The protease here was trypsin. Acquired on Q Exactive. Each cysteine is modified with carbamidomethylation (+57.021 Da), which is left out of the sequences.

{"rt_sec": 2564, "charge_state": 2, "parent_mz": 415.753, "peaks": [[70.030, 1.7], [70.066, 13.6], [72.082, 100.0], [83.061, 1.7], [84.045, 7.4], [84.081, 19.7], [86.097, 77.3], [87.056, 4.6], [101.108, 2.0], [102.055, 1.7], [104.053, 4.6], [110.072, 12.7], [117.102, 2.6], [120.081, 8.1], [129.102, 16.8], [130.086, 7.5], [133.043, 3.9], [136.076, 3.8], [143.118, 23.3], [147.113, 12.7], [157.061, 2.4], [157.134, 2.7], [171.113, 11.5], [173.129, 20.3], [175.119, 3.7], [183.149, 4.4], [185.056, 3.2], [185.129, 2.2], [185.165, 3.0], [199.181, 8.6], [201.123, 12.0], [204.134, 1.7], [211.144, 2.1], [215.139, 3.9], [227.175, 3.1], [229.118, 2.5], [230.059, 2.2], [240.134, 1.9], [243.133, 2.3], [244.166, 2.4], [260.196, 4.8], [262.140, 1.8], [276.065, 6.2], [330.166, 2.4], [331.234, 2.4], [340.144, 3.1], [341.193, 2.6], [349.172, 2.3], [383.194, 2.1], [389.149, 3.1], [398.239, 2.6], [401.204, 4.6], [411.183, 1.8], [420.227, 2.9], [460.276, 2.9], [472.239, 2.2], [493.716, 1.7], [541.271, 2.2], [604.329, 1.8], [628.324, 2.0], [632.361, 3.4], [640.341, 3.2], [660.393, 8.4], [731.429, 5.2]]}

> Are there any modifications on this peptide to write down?
The answer is no.

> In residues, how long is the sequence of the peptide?
Number of residues: 8.

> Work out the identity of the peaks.
* 72.082 = immonium V
* 86.097 = immonium L/I
* 143.118 = a2
* 173.129 = int. SL-CO
* 84.081 = immonium K-NH3
* 129.102 = y1-H2O
* 147.113 = y1
* 201.123 = int. SL
* 171.113 = b2
* 660.393 = y6
* 130.086 = y1-NH3
* 84.045 = immonium E-H2O
* 731.429 = y7
* 260.196 = y2
* 401.204 = int. ASLE
* 215.139 = int. LE-CO
* 460.276 = y4
* 157.134 = int. AL-CO
* 330.166 = int. SLE
* 331.234 = y3
* 243.133 = int. LE
* 185.129 = int. AL
* 101.108 = immonium K
* 240.134 = b3-H2O
* 102.055 = immonium E

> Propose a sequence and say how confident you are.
{"VASLEALK": "very strong, 99%"}

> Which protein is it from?
Unconventional myosin-Id (MYO1D, E6ZI11), residues 814 to 821; the same sequence is also encoded elsewhere (other genes: 10).

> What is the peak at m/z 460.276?
m/z 460.276, ion y4, the last 4 residues (EALK), charge 1+.